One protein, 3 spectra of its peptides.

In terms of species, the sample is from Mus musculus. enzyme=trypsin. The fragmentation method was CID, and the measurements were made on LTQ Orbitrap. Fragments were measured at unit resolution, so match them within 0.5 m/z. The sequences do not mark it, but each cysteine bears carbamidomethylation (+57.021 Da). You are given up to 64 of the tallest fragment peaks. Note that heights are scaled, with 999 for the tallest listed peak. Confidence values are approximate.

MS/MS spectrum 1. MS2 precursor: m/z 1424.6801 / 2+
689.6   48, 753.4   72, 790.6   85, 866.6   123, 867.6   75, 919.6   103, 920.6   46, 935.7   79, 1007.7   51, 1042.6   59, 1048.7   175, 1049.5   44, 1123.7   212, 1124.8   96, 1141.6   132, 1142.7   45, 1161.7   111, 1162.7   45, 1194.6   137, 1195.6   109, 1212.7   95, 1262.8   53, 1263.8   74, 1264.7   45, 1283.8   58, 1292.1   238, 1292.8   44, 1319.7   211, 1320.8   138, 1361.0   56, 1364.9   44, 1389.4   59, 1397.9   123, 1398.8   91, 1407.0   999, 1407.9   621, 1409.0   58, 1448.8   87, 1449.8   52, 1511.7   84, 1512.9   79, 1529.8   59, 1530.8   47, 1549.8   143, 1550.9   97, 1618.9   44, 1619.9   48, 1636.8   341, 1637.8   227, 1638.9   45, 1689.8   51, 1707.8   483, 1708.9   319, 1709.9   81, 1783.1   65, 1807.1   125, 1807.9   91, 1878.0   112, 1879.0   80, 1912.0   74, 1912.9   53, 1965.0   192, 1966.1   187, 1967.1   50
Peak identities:
mz,ion
689.6,y6
790.6,y7 +T
919.6,y8 +E
1048.7,y9 +E
1161.7,y10 +I
1262.8,y11 +T
1319.7,y12 +G
1448.8,y13 +E
1549.8,y14 +T
1636.8,y15 +S
1707.8,y16 +A
1807.1,y17 +V
1878.0,y18 +A
1965.0,y19 +S
1292.1,y25^2
1042.6,b10
1141.6,b11 +V
1212.7,b12 +A
1529.8,b15 +STE
1618.9,y15-18
1619.9,y15-17
1689.8,y16-18
753.4,b7-18
866.6,b8-18
1123.7,b11-18
1194.6,b12-18
1511.7,b15-18
1783.1,b18-18
1912.0,b19-18
920.6,y8 iso1
1049.5,y9 iso1
1142.7,b11 iso1
1162.7,y10 iso1
1320.8,y12 iso1
1449.8,y13 iso1
1530.8,b15 iso1
1550.9,y14 iso1
1637.8,y15 iso1
1708.9,y16 iso1
1807.9,y17 iso1
1879.0,y18 iso1
1966.1,y19 iso1
Possible identities:
1) EHGYLGNLSAVASTEGTIEETLNEASR | 99%

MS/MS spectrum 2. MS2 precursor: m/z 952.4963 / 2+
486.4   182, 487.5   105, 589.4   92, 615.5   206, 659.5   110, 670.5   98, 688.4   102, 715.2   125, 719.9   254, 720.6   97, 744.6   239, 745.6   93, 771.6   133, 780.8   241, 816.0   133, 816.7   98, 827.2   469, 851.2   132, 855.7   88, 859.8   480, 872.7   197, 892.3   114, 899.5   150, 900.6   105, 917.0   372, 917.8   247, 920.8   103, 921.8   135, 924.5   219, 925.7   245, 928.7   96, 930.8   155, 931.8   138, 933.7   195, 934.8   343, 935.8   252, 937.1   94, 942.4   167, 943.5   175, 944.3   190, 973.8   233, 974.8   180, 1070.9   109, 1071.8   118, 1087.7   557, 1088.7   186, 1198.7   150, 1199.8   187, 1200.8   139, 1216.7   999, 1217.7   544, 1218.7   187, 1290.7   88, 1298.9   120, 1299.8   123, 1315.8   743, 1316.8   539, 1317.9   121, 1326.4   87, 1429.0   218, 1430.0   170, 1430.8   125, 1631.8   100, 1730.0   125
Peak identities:
mz,ion
486.4,y4
615.5,y5 +E
744.6,y6 +E
872.7,y7 +K
973.8,y8 +T
1087.7,y9 +N
1216.7,y10 +E
1315.8,y11 +V
1429.0,y12 +L
715.2,y12^2
780.8,y13^2 +M
859.8,y15^2 +SA
589.4,b6
688.4,b7 +V
1730.0,b16
855.7,y7-17
1199.8,y10-17
1298.9,y11-17
670.5,b7-18
816.0,y14^2 or b15^2
943.5,p-18^2
745.6,y6 iso1
974.8,y8 iso1
1088.7,y9 iso1
1200.8,y10-17 iso1
1217.7,y10 iso1
1316.8,y11 iso1
1430.0,y12 iso1
Possible identities:
1) GESAMLVENTKEEVIVR | 99%

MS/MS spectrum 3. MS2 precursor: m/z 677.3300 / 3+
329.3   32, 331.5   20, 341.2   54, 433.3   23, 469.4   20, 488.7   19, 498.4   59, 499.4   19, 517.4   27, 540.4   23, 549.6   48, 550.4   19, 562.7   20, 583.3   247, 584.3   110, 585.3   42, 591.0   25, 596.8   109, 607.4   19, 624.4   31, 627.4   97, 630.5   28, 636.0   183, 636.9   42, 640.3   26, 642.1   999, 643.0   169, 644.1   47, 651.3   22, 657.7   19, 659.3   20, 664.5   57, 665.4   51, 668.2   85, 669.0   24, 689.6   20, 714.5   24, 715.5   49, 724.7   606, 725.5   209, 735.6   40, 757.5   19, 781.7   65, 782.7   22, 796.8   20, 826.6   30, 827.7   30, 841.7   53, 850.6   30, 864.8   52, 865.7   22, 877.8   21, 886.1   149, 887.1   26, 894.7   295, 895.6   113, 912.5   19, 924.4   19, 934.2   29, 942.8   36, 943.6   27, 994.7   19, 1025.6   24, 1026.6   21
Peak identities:
mz,ion
517.4,y5
664.5,y6 +M[+15.9949]
735.6,y7 +A
627.4,y11^2
724.7,y13^2 +PP
781.7,y14^2 +N
894.7,y16^2 +PE
583.3,b5
886.1,b16^2
584.3,b5 iso1
Possible identities:
1) LEPENPPPYEEAM[+15.9949]SVALK | 99%

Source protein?
Reticulon-4 (Rtn4, Q99P72).

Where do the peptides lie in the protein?
EHGYLGNLSAVASTEGTIEETLNEASR (232-258), GESAMLVENTKEEVIVR (294-310), LEPENPPPYEEAMSVALK (630-647).

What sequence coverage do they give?
Out of 1162 residues, 62; that is 5%.